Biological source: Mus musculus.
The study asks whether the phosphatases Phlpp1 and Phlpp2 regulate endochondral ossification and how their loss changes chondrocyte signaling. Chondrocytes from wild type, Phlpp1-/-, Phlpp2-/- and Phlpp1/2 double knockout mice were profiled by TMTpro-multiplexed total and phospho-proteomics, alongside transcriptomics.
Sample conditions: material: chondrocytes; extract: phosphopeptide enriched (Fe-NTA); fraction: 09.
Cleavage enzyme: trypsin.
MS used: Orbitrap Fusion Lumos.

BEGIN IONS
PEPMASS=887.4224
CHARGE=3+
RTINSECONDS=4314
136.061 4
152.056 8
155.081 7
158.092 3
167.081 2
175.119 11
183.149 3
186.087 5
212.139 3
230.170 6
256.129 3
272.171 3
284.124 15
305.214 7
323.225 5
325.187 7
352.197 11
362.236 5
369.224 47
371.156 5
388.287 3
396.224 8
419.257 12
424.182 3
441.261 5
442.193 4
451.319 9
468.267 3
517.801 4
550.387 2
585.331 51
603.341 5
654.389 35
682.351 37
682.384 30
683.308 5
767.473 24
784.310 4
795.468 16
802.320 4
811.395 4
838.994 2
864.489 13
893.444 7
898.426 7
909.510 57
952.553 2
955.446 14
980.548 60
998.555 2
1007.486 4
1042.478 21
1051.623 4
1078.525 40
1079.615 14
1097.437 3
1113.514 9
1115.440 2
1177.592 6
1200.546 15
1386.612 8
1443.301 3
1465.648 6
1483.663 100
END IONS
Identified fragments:
| m/z | ion |
|---|---|
| 155.08 | internal-GP |
| 158.09 | y1-17 |
| 175.12 | y1 |
| 186.09 | internal-NA |
| 272.17 | y2 |
| 284.12 | internal-PGE |
| 305.21 | tag ion |
| 325.19 | internal-PLN |
| 352.20 | y3-17 |
| 362.24 | b1 |
| 369.22 | y3 |
| 371.16 | internal-PGES |
| 396.22 | internal-PLNA |
| 419.26 | b2 |
| 442.19 | internal-PGESA |
| 585.33 | b4-98 |
| 682.35 | y6 |
| 682.38 | b5-98 |
| 683.31 | b4 |
| 795.47 | b6-98 |
| 811.40 | y7 |
| 893.44 | b6 |
| 898.43 | y8 |
| 909.51 | b7-98 |
| 955.45 | y9 |
| 980.55 | b8-98 |
| 1007.49 | b7 |
| 1042.48 | y10 |
| 1078.53 | b8 |
| 1079.62 | b9-98 |
| 1113.51 | y11 |
| 1177.59 | b9 |
| 1200.55 | y12 |
| 1386.61 | y14 |
| 1465.65 | y15-18 |
| 1483.66 | y15 |
Putative peptide: [+304.2071]-GGPS[+79.9663]PLNAVPGESASGSEPSEPPR
Certainty: very strong, 99%
Theoretical neutral mass: 2659.2451 Da | Matched intensity: 80% | Protein match: Protein PRRC2A (Prrc2a, Q7TSC1) | Residues: 1684-1707 | Taxon: Mus musculus | Observed mass: 2659.245 Da